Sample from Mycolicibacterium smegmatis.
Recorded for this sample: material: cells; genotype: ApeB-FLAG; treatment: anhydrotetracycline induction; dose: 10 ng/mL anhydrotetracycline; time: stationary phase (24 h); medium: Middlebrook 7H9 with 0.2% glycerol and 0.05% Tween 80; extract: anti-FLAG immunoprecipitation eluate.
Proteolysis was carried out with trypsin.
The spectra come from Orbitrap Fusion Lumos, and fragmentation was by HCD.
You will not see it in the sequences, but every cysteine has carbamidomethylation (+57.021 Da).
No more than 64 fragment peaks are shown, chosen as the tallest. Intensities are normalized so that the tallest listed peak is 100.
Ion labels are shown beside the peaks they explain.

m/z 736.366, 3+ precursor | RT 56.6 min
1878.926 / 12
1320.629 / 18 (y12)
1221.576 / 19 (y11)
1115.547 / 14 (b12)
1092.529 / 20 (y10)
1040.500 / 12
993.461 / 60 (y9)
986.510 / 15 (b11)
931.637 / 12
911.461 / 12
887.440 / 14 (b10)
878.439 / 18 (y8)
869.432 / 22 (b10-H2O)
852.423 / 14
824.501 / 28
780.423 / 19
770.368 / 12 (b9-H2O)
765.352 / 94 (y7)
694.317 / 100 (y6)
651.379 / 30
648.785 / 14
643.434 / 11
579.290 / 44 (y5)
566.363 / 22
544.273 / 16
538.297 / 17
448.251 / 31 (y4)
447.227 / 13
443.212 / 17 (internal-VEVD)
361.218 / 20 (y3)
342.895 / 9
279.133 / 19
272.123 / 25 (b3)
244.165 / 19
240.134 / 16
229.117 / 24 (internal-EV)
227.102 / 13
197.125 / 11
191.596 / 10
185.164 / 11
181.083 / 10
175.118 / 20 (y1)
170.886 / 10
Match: AAEVGGTTTVVEVDLADMSSVR - 99%
Chemical formula: C91H155N25O36S
Monoisotopic mass: 2206.0787 Da
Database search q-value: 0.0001
Protein: Short-chain dehydrogenase/reductase SDR (MSMEI_6381, I7GB26)
Neutral mass: 2206.076 Da